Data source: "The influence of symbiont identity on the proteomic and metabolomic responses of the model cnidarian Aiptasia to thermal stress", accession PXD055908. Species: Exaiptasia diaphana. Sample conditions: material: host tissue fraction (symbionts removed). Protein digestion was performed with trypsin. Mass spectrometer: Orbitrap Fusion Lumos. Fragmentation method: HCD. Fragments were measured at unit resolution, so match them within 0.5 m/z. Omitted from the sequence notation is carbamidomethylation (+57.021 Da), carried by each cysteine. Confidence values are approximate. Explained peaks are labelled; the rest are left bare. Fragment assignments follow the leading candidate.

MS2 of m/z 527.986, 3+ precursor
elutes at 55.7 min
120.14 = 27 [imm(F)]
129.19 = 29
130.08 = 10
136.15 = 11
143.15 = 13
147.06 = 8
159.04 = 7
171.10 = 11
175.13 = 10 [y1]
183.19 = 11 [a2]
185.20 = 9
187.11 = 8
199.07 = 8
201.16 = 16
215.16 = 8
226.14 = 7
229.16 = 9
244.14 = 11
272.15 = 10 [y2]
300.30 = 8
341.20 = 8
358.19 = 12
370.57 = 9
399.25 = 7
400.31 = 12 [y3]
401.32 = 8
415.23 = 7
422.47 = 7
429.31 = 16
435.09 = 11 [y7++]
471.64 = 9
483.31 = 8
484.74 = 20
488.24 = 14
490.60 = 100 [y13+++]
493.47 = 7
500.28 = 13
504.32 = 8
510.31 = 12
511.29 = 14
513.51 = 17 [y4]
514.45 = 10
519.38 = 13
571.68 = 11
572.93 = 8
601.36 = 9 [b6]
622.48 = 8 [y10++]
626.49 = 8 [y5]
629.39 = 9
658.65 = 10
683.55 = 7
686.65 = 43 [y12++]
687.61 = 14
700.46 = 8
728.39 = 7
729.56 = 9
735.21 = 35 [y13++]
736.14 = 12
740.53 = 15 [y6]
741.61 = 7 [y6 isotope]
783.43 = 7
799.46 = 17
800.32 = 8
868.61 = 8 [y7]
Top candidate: LPGADFIKNIIKPR 0.99
Mods: none | Calculated mass: 1580.9402 Da | Bond coverage: 11 of 13 | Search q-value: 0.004 | Precursor neutral mass: 1580.936 Da